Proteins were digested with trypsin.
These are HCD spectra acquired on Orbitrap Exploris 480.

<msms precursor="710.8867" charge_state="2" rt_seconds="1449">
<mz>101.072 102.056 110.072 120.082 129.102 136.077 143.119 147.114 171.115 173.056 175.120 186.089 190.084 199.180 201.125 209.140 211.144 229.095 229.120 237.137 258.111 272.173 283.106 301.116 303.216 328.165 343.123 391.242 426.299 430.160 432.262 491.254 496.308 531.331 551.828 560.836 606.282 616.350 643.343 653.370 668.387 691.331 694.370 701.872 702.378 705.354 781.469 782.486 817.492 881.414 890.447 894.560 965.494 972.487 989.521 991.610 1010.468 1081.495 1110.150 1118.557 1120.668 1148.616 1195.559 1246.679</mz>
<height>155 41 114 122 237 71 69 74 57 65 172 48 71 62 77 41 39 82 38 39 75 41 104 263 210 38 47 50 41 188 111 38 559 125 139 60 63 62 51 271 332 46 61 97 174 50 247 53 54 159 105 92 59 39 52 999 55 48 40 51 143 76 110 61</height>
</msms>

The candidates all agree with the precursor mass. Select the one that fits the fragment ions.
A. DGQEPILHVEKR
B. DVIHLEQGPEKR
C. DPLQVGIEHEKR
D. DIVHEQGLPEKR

A, namely DGQEPILHVEKR. For the b and y ions, the match counts are 19 for A, 6 for B, 6 for C and 7 for D.

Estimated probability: 99%
Fragment assignments: 991.610 [y8+] | 496.308 [y8++] | 668.387 [y5+] | 653.370 [y11++] | 301.116 [b3+] | 781.469 [y6+] | 303.216 [y2+] | 430.160 [b4+] | 702.378 [prec-NH3++] | 175.120 [y1+] | 101.072 [Imm-Q] | 1120.668 [y9+] | 551.828 [y9-H2O++] | 531.331 [y4+] | 110.072 [Imm-H] | 432.262 [y3+] | 890.447 [b8+] | 283.106 [b3-H2O+] | 701.872 [prec-H2O++] | 894.560 [y7+] | 201.125 [int. VE-CO] | 258.111 [int. QE] | 173.056 [b2+] | 616.350 [y10-NH3++] | 560.836 [y9++] | 989.521 [b9+] | 1118.557 [b10+] | 391.242 [y6++] | 186.089 [int. GQ] | 102.056 [Imm-E] | 209.140 [int. HV-CO] | 211.144 [int. PI] | 237.137 [int. HV] | 972.487 [b9-NH3+] | 229.120 [int. VE]